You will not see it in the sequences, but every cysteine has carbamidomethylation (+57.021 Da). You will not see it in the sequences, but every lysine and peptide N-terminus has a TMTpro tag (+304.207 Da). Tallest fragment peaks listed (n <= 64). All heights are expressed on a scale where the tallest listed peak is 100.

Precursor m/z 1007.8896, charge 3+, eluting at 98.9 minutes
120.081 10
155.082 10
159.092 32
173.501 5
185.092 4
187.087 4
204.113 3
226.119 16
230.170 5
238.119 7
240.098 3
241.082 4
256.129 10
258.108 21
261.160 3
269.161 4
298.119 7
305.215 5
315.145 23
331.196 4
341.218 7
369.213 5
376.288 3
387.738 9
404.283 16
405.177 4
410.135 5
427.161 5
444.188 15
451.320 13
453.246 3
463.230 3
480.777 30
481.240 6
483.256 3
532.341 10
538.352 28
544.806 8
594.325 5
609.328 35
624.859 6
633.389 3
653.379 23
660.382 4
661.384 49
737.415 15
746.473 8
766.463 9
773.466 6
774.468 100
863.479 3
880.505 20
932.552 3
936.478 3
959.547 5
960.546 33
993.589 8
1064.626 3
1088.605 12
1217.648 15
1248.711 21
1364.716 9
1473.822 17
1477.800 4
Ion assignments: imm F = 120.081, internal-PG = 155.082, imm W = 159.092, internal-PS = 185.092, internal-APG = 226.119, internal-APS-H2O = 238.119, internal-QE-H2O = 240.098, internal-APS = 256.129, internal-QE = 258.108, internal-FL = 261.160, tag ion = 305.215, internal-WQ = 315.145, internal-INL = 341.218, internal-PSAI = 369.213, a1 = 376.288, b1 = 404.283, internal-QEF = 405.177, internal-WQE = 444.188, y1 = 451.320, internal-PGAPSA = 481.240, internal-PSAIN = 483.256, b2 = 532.341, y2 = 538.352, y9(2+) = 624.859, a3 = 633.389, y3 = 653.379, y10(2+) = 660.382, b3 = 661.384, y12(2+) = 737.415, a4 = 746.473, y4 = 766.463, b4 = 774.468, y5-NH3 = 863.479, y5 = 880.505, a5 = 932.552, b5 = 960.546, y6 = 993.589, y7 = 1064.626, b6 = 1088.605, b7 = 1217.648, y9 = 1248.711, b8 = 1364.716, y12 = 1473.822, b9 = 1477.800
Candidate: VQEIWQEFLAPGAPSAINLDSK (99%)
Calculated mass: 3020.6468 Da
Error: +0.1 ppm
Taxon: Rattus norvegicus
Order not fixed by the main ion series: P11-G12, P14-S15

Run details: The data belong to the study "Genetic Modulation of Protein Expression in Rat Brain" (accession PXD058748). Sample species: Rattus norvegicus. Sample details: material: whole brain. The digesting enzyme was trypsin. Run on Orbitrap Fusion, fragmented with HCD.